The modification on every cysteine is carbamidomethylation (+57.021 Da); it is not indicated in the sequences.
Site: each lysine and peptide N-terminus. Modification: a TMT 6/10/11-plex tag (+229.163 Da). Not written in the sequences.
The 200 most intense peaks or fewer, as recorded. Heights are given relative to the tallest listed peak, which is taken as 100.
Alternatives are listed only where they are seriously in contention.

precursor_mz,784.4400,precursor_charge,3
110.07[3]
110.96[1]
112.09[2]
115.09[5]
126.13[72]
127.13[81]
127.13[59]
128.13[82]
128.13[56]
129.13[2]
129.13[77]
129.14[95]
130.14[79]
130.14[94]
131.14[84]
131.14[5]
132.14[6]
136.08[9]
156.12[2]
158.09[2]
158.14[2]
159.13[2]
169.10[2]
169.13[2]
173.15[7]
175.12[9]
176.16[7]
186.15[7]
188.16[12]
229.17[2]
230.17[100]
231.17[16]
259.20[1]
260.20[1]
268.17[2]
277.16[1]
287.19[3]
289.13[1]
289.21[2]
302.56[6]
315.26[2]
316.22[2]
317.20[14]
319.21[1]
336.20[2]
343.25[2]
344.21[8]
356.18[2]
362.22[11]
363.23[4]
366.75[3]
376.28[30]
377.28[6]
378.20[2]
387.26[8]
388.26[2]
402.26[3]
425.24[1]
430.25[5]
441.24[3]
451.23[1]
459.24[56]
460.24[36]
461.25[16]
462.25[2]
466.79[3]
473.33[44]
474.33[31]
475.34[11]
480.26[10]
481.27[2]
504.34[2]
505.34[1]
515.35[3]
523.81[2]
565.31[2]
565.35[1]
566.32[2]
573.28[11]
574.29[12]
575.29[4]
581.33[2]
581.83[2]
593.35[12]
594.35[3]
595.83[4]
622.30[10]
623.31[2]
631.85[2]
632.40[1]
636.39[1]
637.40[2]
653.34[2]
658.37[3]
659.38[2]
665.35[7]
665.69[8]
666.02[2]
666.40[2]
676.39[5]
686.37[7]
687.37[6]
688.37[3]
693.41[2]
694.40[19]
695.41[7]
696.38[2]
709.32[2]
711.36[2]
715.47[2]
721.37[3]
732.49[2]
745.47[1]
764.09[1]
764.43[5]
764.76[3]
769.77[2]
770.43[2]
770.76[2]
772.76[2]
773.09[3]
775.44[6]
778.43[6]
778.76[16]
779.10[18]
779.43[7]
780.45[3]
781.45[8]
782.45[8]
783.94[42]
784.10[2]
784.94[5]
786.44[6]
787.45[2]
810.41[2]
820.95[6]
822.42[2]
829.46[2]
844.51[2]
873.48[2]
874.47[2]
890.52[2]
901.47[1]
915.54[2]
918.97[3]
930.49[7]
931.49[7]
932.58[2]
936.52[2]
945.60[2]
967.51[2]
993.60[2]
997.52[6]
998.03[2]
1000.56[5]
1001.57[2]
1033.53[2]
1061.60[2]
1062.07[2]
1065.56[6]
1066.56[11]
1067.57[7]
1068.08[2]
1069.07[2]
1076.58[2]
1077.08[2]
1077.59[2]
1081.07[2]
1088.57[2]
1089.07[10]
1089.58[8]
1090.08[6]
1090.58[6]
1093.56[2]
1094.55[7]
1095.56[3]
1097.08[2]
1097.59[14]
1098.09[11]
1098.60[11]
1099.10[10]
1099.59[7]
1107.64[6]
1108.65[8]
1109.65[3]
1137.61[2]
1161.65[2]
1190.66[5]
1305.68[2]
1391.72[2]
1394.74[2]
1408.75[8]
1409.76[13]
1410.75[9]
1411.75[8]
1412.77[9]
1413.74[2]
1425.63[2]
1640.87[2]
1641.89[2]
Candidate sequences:
* SYLTPVRDEEAESLRK (0.99)
Modified residues: only the fixed ones; Calculated mass: 2350.2898 Da; Precursor mass error: +3.5 ppm; Cleavages seen: 10 of 15; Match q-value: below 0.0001; Protein's organism: Mus musculus; Precursor neutral mass: 2350.298 Da; Order not shown by the fragments: P5-V6, A11-E12, S13-R15
Fragment ions: 112.09 imm(R-17), 126.13 reporter, 127.13 reporter, 127.13 reporter, 128.13 reporter, 128.13 reporter, 129.13 reporter, 129.13 reporter, 129.14 reporter, 130.14 reporter, 130.14 reporter, 131.14 reporter, 131.14 reporter, 132.14 reporter 13C, 136.08 imm(Y), 230.17 intact tag, 231.17 intact tag 13C, 289.21 a1, 317.20 b1, 366.75 y4^2+, 376.28 y1, 377.28 y1 13C, 378.20 internal-YLT, 466.79 y6^2+, 480.26 b2, 481.27 b2 13C, 515.35 y2-17, 523.81 b7^2+, 565.35 a3, 581.33 b8^2+, 581.83 b8^2+ 13C, 593.35 b3, 594.35 b3 13C, 595.83 y8^2+, 653.34 y9^2+, 666.40 a4, 676.39 b4-18, 694.40 b4, 695.41 b4 13C, 715.47 y4-17, 732.49 y4, 778.43 precursor-18^3+, 778.76 precursor-17^3+, 779.10 precursor-17^3+ 13C, 779.43 precursor-17^3+ 13C2, 810.41 b12^2+, 820.95 y12-17^2+, 829.46 y12^2+, 844.51 y5-17, 890.52 b6, 915.54 y6-17, 932.58 y6, 936.52 y14^2+, 1161.65 b8, 1190.66 y8, 1305.68 y9, 1640.87 y12-17, 1641.89 y12-17 13C

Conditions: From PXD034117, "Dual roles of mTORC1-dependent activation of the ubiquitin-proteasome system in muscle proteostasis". The biological source of the sample is Mus musculus. Conditions of this sample: material: skeletal muscle. Proteolysis: trypsin. Instrument of acquisition: Q Exactive HF.